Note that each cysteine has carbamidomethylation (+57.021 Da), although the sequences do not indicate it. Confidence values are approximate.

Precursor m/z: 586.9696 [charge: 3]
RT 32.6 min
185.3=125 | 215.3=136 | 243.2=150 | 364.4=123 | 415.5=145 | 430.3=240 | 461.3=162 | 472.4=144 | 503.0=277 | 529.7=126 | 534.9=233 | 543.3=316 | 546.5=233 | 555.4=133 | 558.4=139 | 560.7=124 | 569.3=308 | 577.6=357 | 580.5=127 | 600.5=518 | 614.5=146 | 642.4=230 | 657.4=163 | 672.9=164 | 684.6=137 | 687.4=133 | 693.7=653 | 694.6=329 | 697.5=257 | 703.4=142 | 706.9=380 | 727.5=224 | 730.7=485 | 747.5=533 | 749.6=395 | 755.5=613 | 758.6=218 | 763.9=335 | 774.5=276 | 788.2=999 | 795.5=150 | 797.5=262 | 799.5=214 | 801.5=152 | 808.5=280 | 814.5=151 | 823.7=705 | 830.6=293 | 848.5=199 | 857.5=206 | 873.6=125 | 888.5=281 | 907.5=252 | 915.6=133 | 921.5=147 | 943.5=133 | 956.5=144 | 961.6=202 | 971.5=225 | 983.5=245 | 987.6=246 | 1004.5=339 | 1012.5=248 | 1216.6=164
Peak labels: 430.3 y4, 543.3 y5, 600.5 y6, 747.5 y7, 907.5 y8, 1004.5 y9, 503.0 y9²⁺, 730.7 y13²⁺, 788.2 y14²⁺, 823.7 y15²⁺, 185.3 b2, 642.4 b6, 755.5 b7, 1012.5 b9, 580.5 b10²⁺, 1216.6 b11, 987.6 y9-NH3, 814.5 y15-H2O²⁺, 727.5 a7
Proposed peptide: LADGREIPCFGLTGPR (confidence 99%)
PTMs: only the fixed ones | Calculated monoisotopic mass: 1757.8883 Da | Mass error: -0.7 ppm | Matched intensity: 41% | Cleavages seen: 10 of 15 | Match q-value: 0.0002 | Neutral mass: 1757.887 Da | Order not shown by the fragments: G4-E6, T13-R16

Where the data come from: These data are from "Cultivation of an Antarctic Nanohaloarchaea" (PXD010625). Protein cleavage by trypsin. Instrument: Orbitrap Fusion Lumos. The fragment scans are low resolution (about ±0.5 m/z).